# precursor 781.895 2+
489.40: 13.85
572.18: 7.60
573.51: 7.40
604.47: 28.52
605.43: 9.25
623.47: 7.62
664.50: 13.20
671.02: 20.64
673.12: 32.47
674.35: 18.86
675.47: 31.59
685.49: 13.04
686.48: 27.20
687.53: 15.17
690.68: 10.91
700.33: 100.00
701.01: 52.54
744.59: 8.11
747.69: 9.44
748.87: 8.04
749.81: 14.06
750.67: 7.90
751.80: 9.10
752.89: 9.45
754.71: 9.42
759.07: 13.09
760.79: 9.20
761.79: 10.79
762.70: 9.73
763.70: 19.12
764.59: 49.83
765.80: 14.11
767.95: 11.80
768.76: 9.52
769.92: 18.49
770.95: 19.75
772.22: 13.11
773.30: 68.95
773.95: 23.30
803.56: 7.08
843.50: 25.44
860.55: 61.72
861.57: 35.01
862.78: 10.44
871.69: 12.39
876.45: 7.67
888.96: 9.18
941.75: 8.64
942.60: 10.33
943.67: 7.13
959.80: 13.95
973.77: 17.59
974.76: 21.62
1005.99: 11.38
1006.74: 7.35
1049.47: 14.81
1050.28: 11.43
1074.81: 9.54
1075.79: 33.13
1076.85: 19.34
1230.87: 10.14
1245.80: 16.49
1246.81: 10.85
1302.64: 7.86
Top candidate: AFVGNTIGQAN[Deamidated]GVADK, probability 0.95
Modified residues: deamidation on N11
Elemental formula: C67H107N19O24
Bonds covered: 8 of 15
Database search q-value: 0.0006
Observed mass: 1561.775 Da
Labelled peaks: y6+ (604.47), y7+ (675.47), y8+ (803.56), y9+ (860.55), y10+ (973.77), y13+ (1245.80), y13++ (623.47), y14++ (673.12), b13+ (1230.87), y9-NH3+ (843.50), b6-NH3+ (573.51), b7-H2O+ (685.49), b7-NH3+ (686.48), b10-NH3+ (942.60), b5+ or y5+ (489.40), y11+ or b11+ (1074.81), precursor-H2O++ (773.30), y6+ 13C (605.43), b7-NH3+ 13C (687.53), y9+ 13C (861.57), b10-NH3+ 13C (943.67), y13+ 13C (1246.81)

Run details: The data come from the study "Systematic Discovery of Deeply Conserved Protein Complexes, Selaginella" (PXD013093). organism=Selaginella moellendorffii. The sample: run type: fraction series; material: green tissue; extract: native protein extract, size exclusion chromatography; fraction: SEC fraction 26. Proteolysis was carried out with trypsin. These spectra were measured on Orbitrap Fusion Lumos. Fragment masses are of low resolution, good to about 0.5 m/z.